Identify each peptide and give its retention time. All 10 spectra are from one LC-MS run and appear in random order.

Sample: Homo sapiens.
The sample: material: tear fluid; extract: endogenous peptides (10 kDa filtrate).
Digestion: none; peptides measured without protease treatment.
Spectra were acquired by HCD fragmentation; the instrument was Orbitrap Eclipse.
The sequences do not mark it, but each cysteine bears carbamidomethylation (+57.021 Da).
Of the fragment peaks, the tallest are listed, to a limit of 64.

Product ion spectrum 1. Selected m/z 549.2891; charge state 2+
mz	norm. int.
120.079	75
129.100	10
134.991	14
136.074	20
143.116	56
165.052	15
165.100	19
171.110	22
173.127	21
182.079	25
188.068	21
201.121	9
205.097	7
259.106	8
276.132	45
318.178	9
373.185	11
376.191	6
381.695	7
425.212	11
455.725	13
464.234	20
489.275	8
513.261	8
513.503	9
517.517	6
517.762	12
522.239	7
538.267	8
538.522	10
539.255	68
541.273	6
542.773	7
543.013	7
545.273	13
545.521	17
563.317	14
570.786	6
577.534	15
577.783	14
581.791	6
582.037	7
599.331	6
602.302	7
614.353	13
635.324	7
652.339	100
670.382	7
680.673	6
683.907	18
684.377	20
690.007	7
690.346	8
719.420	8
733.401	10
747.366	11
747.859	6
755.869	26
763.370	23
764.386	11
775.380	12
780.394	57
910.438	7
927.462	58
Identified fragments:
y1: 182.079
y3: 425.212
y4: 539.255
y5: 652.339
y6: 780.394
y7: 927.462
y7++: 464.234
b2: 171.110
b3: 318.178
y6-NH3: 763.370
y6-H2O++: 381.695
y7-NH3: 910.438
y7-NH3++: 455.725
a2: 143.116
int. FQ: 276.132
immonium F: 120.079
immonium Y: 136.074
Sequences that fit: {"GIFQINSRY": "very high, 99%"}
RT (min): 51.7

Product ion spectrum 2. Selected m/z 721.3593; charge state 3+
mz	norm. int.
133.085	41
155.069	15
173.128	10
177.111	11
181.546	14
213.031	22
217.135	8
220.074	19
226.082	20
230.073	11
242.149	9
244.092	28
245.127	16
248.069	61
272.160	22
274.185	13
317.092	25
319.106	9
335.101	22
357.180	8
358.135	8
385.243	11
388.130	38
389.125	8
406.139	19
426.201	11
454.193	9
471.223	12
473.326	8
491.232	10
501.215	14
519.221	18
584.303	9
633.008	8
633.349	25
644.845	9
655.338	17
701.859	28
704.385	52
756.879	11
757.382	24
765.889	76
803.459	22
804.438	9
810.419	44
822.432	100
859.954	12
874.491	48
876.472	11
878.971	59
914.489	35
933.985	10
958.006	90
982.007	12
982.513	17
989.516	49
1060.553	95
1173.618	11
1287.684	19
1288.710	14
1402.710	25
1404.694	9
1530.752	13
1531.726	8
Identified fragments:
y2: 274.185
y4: 473.326
y5: 633.349
y6: 704.385
y7: 803.459
y8: 874.491
y9: 989.516
y10: 1060.553
y12: 1287.684
y13: 1402.710
y13++: 701.859
y14: 1530.752
y14++: 765.889
y15++: 822.432
y16++: 878.971
y17++: 914.489
y18++: 958.006
b2: 248.069
b3: 335.101
b4: 406.139
b5: 519.221
y14-H2O++: 756.879
y14-NH3++: 757.382
b3-H2O: 317.092
b4-H2O: 388.130
b5-H2O: 501.215
a2: 220.074
int. LQ: 242.149
int. QD: 244.092
int. SAL: 272.160
int. CSA: 319.106
int. QDN: 358.135
int. SALL: 385.243
Sequences that fit: {"SCSALLQDNIADAVACAKRV": "very high, 99%"}
RT (min): 62.1

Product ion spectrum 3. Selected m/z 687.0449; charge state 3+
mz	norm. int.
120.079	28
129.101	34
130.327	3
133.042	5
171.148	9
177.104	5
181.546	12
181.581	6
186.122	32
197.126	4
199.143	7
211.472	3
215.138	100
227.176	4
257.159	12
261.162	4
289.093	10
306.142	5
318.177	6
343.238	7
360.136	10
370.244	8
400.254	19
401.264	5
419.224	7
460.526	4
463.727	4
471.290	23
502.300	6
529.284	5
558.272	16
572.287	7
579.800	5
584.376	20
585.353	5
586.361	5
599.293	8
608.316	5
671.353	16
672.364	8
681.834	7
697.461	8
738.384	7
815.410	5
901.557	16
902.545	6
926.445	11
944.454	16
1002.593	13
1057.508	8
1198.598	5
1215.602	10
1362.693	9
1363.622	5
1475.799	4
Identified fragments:
y2: 215.138
y3: 343.238
y4: 400.254
y5: 471.290
y6: 584.376
y7: 697.461
y9: 901.557
y10: 1002.593
b2: 199.143
b5: 558.272
b6: 671.353
b8: 815.410
b9: 944.454
b12: 1215.602
b13: 1362.693
y2-H2O: 197.126
b9-H2O: 926.445
b12-NH3: 1198.598
a2: 171.148
int. GK: 186.122
int. LL: 227.176
int. AGK: 257.159
int. FL: 261.162
int. TGF: 306.142
int. CQA: 360.136
int. LAGK: 370.244
immonium F: 120.079
immonium C(cam): 133.042
Sequences that fit: {"VVCQALGSEITGFLLAGKPV": "very high, 99%"}
RT (min): 75.5

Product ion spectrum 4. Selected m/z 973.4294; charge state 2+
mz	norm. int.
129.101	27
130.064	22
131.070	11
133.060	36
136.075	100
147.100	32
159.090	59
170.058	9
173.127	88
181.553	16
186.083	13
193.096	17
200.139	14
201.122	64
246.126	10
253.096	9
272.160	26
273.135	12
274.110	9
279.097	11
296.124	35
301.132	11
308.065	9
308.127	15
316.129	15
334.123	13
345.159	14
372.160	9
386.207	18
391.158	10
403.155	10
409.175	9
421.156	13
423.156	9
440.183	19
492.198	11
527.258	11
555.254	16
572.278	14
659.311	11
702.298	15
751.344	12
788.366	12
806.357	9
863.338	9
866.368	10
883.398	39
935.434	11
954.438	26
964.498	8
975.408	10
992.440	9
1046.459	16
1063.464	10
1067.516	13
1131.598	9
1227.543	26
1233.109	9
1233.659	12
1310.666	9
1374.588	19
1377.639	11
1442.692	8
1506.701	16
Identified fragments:
y1: 133.060
y2: 296.124
y4: 440.183
y7: 883.398
y8: 954.438
y9: 1067.516
y10: 1227.543
y11: 1374.588
b2: 201.122
b3: 272.160
b4: 386.207
b5: 572.278
b8: 992.440
b9: 1063.464
b11: 1377.639
b12: 1506.701
y2-NH3: 279.097
y4-NH3: 423.156
y7-NH3: 866.368
b5-NH3: 555.254
b6-NH3: 702.298
b8-NH3: 975.408
b9-NH3: 1046.459
b12-CH4SO: 1442.692
b13-H2O++: 788.366
a2: 173.127
int. AK: 200.139
int. NW-CO: 273.135
int. NW: 301.132
int. SGY: 308.127
int. WE: 316.129
int. WM(ox): 334.123
int. CLA: 345.159
int. M(ox)CL: 421.156
int. M(ox)CLA: 492.198
immonium Y: 136.075
immonium W: 159.090
Sequences that fit: {"SLANWM(ox)CLAKWESGYN": "very high, 99%"}
RT (min): 68.0

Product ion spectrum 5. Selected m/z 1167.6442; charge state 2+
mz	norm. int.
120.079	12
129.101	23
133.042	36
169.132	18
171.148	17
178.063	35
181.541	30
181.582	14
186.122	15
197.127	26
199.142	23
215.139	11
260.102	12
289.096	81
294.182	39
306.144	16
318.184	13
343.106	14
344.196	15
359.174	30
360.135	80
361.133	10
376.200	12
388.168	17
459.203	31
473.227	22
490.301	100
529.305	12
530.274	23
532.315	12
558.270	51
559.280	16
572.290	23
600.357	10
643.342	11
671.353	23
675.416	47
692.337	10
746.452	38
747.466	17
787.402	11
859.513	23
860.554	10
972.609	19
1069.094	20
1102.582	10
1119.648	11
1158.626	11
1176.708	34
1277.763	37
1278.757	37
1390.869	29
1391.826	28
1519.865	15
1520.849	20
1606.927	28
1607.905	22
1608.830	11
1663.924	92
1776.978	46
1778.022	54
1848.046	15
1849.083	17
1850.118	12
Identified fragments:
y2: 294.182
y4: 490.301
y6: 675.416
y7: 746.452
y9: 972.609
y11: 1176.708
y12: 1277.763
y13: 1390.869
y14: 1519.865
y15: 1606.927
y16: 1663.924
y18: 1848.046
b2: 199.142
b3: 359.174
b5: 558.270
b6: 671.353
y1-H2O: 129.101
a2: 171.148
a5: 530.274
p-H2O++: 1158.626
int. TGF: 306.144
int. PVF: 344.196
int. CQA: 360.135
int. VCQA: 459.203
immonium F: 120.079
immonium C(cam): 133.042
y12 M+1: 1278.757
Sequences that fit: {"VVCQALGSEITGFLLAGKPVFK": "very high, 99%"}
RT (min): 74.4

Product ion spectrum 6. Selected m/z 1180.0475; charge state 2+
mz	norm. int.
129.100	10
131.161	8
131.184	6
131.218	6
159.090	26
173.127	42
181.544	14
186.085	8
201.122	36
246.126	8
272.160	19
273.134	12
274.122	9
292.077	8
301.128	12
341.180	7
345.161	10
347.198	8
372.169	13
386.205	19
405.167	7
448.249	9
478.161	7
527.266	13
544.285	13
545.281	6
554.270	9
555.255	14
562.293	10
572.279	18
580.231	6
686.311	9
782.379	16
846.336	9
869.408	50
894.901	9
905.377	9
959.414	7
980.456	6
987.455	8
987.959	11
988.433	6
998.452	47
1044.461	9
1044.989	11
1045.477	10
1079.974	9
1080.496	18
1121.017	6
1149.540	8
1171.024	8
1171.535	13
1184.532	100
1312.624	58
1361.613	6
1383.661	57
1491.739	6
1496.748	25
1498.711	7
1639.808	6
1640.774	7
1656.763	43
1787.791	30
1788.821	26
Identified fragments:
y3: 347.198
y4: 448.249
y5: 562.293
y7: 782.379
y8: 869.408
y9: 998.452
y10: 1184.532
y11: 1312.624
y12: 1383.661
y13: 1496.748
y14: 1656.763
y15: 1787.791
y16++: 987.455
y17++: 1044.461
y18++: 1079.974
b2: 201.122
b3: 272.160
b4: 386.205
b5: 572.279
y5-H2O: 544.285
y9-H2O: 980.456
b5-H2O: 554.270
b5-NH3: 555.255
b7-NH3: 846.336
b8-NH3: 959.414
a2: 173.127
p-H2O++: 1171.024
p-NH3++: 1171.535
int. AN: 186.085
int. CL-CO: 246.126
int. NW-CO: 273.134
int. CL: 274.122
int. MC: 292.077
int. NW: 301.128
int. CLA: 345.161
immonium W: 159.090
y16++ M+1: 987.959
Sequences that fit: {"SLANWMCLAKWESGYNTRAT": "very high, 99%"}
RT (min): 68.6

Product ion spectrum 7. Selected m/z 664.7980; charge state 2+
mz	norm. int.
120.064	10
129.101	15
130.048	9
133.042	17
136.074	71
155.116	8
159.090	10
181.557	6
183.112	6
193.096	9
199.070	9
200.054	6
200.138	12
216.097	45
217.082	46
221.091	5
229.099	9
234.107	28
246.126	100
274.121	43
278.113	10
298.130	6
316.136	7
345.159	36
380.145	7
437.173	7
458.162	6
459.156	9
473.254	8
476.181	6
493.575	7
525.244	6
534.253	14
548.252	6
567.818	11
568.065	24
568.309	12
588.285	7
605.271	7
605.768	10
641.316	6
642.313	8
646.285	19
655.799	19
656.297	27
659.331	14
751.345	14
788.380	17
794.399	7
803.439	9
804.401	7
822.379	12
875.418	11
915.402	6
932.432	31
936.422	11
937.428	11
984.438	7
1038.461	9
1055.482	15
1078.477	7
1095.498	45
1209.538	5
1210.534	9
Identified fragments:
y1: 120.064
y2: 234.107
y8: 984.438
y9: 1055.482
b2: 274.121
b3: 345.159
b4: 473.254
b5: 659.331
b6: 788.380
b7: 875.418
b8: 932.432
b9: 1095.498
b9++: 548.252
b10: 1209.538
b10++: 605.271
y2-H2O: 216.097
y2-NH3: 217.082
y3-NH3: 380.145
y4-NH3: 437.173
y9-NH3: 1038.461
b5-H2O: 641.316
b5-NH3: 642.313
b8-NH3: 915.402
b9-NH3: 1078.477
a1: 133.042
a2: 246.126
p-H2O++: 655.799
p-NH3++: 656.297
int. GY-CO: 193.096
int. AK: 200.138
int. GY: 221.091
int. YN: 278.113
immonium Y: 136.074
immonium W: 159.090
b10++ M+1: 605.768
Sequences that fit: {"CLAKWESGYNT": "very high, 99%"}
RT (min): 42.3

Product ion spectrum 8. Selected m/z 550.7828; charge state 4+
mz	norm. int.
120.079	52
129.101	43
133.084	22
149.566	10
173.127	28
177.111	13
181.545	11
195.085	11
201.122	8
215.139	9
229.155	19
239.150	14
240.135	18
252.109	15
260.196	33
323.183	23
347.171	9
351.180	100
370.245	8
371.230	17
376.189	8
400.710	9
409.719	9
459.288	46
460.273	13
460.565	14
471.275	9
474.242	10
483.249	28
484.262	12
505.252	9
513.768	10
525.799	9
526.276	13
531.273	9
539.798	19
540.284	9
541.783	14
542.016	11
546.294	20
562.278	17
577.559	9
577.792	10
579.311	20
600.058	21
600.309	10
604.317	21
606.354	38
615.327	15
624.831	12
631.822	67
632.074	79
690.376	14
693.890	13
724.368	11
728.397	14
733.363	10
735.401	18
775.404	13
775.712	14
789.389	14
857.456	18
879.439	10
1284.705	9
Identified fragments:
y2: 260.196
y4: 459.288
y5: 606.354
y6: 735.401
b2: 195.085
b3: 252.109
b4: 351.180
b6: 505.252
b7: 562.278
b8: 690.376
b9++: 409.719
b10++: 483.249
b11++: 539.798
b12++: 604.317
b15++: 733.363
y3-H2O: 370.245
y3-NH3: 371.230
b9-H2O++: 400.710
b10-H2O++: 474.242
b11-NH3++: 531.273
b15-H2O++: 724.368
a4: 323.183
int. FAQ: 347.171
int. PGGKQF: 615.327
immonium F: 120.079
Sequences that fit: {"HGGVPGGKQFIENGSEFAQKL": "very high, 99%"}
RT (min): 53.8

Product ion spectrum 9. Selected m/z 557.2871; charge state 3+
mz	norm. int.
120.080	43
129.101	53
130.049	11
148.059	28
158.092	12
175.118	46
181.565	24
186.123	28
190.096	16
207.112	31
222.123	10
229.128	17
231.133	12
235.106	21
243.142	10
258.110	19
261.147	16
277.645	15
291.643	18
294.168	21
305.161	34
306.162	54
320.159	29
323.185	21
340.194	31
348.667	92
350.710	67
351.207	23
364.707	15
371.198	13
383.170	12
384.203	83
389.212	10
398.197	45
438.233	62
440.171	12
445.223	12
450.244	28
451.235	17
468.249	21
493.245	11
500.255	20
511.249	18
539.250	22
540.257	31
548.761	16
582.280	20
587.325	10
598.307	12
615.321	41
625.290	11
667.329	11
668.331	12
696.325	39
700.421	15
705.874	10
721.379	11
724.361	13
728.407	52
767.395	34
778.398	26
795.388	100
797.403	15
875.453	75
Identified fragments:
y1: 148.059
y2: 261.147
y6: 721.379
y7: 778.398
y8: 875.453
y8++: 438.233
b5: 445.223
b6: 582.280
b6++: 291.643
b7++: 320.159
b8: 696.325
b8++: 348.667
b9: 795.388
b9++: 398.197
y1-H2O: 130.049
b3-H2O++: 120.080
a8: 668.331
a9: 767.395
int. GKG: 243.142
int. PGGK: 340.194
int. PGGKQF: 615.321
Sequences that fit: {"AGKGMHGGVPGGKQFIE": "very high, 99%"}
RT (min): 31.5

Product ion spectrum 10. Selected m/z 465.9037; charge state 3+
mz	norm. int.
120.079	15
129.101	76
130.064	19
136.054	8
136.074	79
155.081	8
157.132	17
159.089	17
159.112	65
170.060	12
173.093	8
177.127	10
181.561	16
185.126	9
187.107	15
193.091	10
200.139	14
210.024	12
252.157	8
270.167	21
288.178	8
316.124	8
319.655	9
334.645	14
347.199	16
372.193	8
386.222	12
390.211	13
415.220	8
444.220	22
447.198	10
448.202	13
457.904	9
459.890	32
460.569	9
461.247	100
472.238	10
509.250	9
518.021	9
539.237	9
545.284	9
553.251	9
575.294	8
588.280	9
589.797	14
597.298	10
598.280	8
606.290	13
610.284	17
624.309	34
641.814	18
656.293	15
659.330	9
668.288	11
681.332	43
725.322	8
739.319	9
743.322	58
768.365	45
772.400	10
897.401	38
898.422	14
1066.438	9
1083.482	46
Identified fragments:
y3: 347.199
y4: 461.247
y5: 624.309
y6: 681.332
y7: 768.365
y8: 897.401
y9: 1083.482
y10++: 606.290
y11++: 641.814
b2: 185.126
b7: 772.400
y4-NH3: 444.220
y9-NH3: 1066.438
y10-H2O++: 597.298
a2: 157.132
int. AK: 200.139
immonium Y: 136.074
immonium W: 159.089
Sequences that fit: {"LAKWESGYNTRA": "very high, 99%"}
RT (min): 32.8